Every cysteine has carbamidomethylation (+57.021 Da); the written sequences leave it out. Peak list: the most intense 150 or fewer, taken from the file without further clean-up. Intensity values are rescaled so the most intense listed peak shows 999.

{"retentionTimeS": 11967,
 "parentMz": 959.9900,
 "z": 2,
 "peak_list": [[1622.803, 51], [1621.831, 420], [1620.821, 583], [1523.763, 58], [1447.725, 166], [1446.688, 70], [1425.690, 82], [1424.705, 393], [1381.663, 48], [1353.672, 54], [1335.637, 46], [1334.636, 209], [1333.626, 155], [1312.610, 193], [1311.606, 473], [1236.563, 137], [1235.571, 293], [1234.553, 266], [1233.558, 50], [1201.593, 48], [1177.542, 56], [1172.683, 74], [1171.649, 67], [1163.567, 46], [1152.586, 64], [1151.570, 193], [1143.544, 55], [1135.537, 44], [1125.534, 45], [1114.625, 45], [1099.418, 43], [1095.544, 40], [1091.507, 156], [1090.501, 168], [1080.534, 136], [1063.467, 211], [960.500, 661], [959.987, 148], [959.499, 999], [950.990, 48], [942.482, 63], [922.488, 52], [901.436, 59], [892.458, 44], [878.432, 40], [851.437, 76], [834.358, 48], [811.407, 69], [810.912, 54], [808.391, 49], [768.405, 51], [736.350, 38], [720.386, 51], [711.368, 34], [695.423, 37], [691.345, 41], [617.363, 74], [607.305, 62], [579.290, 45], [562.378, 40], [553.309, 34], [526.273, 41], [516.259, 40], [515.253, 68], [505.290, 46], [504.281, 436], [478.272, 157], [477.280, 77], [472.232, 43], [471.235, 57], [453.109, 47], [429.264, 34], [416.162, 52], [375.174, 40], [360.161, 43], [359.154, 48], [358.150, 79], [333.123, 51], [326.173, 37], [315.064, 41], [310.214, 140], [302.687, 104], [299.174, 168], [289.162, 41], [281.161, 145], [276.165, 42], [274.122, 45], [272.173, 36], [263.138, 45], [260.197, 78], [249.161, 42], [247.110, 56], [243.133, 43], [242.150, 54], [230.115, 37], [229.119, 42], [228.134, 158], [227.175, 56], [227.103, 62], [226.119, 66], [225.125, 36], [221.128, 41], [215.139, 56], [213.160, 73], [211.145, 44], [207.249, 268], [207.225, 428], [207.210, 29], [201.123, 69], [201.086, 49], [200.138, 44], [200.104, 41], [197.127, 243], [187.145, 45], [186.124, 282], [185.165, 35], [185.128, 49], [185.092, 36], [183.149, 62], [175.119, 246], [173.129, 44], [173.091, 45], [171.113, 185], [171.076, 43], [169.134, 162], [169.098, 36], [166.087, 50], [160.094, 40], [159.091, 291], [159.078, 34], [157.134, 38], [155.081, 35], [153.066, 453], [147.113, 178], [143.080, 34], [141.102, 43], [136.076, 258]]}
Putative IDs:
#1 [Acetyl]-AGKPVICATQMLESMIK (98%)
Modifications: acetylation on the N-terminus
Molecular formula: C82H143N21O25S3
Theoretical neutral mass: 1917.9726 Da
Error: -3.7 ppm
Matched intensity: 31%
Backbone bonds with an ion: 13 of 16
From protein: Pyruvate kinase PKM (PKM, P14618)
Position in protein: 320-336
Organism: Homo sapiens
Residues whose order the peaks leave open: A1-G2, T9-Q10, S14-M15
Peak annotations: a_2 143.08, y_1 147.11, b_2-H2O 153.07, b_2 171.08, y_2 260.20, b_3-H2O 281.16, b_3 299.17, int(PVI) 310.21, int(CAT) 333.12, b_5-H2O 477.28, y_4 478.27, b_10-NH3^2+ 526.27, y_5 607.31, y_6 720.39, b_7 768.41, y_14^2+ 810.91, y_14^2+ isotope 811.41, y_7 851.44, b_16-NH3^2+ 878.43, b_9-H2O 922.49, prec-H2O^2+ 950.99, prec^2+ 959.99, y_9 1080.53, y_10 1151.57, y_11 1311.61, y_11 isotope 1312.61, y_12 1424.71, y_13 1523.76, y_14 1620.82, y_14 isotope 1621.83

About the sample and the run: The sample was prepared from Homo sapiens. Experimental condition: strain: OVISE; material: cultured cells; genotype: ARID1A mutant with tet-inducible wild-type ARID1A; treatment: vehicle (DMSO); time: 96 h; medium: RPMI 1640 with 10% fetal calf serum. For digestion, trypsin was used. Ions fragmented via HCD.